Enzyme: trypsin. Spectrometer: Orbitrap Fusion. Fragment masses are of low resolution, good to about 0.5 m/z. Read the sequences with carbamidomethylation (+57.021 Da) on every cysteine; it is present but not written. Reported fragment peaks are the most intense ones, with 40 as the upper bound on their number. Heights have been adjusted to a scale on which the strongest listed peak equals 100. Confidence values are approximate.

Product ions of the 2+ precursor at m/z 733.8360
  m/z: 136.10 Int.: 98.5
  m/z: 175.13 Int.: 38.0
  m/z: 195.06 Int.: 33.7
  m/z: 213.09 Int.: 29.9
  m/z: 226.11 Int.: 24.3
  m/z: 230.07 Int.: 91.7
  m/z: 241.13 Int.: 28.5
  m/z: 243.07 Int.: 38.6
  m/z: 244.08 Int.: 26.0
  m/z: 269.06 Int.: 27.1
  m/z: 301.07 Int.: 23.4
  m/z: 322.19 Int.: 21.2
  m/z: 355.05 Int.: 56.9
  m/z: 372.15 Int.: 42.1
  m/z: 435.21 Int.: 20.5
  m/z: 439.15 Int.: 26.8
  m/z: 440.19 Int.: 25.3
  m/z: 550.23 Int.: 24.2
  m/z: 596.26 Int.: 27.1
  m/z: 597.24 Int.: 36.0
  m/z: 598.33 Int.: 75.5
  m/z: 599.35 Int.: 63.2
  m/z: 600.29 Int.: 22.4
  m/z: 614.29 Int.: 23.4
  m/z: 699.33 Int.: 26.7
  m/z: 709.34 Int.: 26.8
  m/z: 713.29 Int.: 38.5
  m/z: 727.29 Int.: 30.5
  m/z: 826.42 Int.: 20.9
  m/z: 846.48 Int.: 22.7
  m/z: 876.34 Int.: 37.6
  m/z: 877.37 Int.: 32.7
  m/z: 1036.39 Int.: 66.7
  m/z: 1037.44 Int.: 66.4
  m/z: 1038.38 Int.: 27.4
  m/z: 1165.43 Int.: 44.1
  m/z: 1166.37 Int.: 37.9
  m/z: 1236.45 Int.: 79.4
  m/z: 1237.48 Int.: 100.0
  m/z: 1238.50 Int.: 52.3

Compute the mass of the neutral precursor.
The neutral mass is 1465.657 Da, from (m/z − 1.00728) × 2.

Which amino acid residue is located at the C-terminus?
Serine (S)

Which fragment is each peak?
y2 +YS = 269.06 | b2 +QN = 243.07 | b3 +E = 372.15 | b5 +IE = 614.29 | b6 +L = 727.29 | b7 +V = 826.42 | b2-17 = 226.11 | b3-17 = 355.05 | b5-18 = 596.26 | b5-17 = 597.24 | b6-18 = 709.34 | a6 = 699.33 | Imm-Y = 136.10

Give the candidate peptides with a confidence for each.
QNEIELVEENYS (prob. 0.99)

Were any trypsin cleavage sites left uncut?
No.